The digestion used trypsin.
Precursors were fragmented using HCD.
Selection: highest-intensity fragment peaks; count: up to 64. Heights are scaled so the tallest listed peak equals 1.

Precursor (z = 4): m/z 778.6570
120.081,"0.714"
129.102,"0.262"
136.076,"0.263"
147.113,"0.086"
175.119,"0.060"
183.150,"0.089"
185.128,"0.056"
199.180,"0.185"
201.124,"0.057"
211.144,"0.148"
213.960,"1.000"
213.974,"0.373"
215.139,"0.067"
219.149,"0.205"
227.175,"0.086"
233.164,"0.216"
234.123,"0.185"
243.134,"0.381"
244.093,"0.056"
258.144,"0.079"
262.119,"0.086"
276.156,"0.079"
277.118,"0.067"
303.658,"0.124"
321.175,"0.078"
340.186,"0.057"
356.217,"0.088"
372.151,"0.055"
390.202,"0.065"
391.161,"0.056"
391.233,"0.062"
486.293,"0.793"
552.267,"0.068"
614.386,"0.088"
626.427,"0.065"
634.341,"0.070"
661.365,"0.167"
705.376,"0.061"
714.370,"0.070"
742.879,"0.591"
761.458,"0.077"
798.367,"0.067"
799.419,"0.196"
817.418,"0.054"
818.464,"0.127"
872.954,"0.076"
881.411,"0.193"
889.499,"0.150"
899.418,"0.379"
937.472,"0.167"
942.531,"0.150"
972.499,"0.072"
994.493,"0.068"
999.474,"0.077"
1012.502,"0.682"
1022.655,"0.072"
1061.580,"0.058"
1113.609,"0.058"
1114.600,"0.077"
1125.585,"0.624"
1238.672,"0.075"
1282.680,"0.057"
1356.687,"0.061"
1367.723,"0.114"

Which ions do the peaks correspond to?
147.11 is y1, 276.16 is y2, 486.29 is y4, 614.39 is y5, 761.46 is y6, 1113.61 is y10, 1356.69 is y12, 714.37 is y13++, 742.88 is y14++, 799.42 is y15++, 872.95 is y16++, 937.47 is y17++, 211.14 is b2, 899.42 is b8, 1012.50 is b9, 1125.59 is b10, 1238.67 is b11, 1367.72 is b12, 129.10 is y1-H2O, 258.14 is y2-H2O, 881.41 is b8-H2O, 994.49 is b9-H2O, 183.15 is a2, 199.18 is int(LL-CO), 201.12 is int(SL), 215.14 is int(EL-CO), 227.18 is int(LL), 243.13 is int(EL), 244.09 is int(NE), 277.12 is int(EF), 340.19 is int(PEL), 356.22 is int(LLE), 372.15 is int(GANE), 390.20 is int(LEF), 552.27 is int(PPELD), 120.08 is Imm-F

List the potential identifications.
IPPELDM[+15.9949]SLLLEFIGANEGTGHFKPLEK
Confidence: very high
Close rivals: -

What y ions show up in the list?
y1, y2, y4, y5, y6, y10, y12, y13, y14, y15, y16 and y17.

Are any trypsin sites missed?
Missed sites: 0.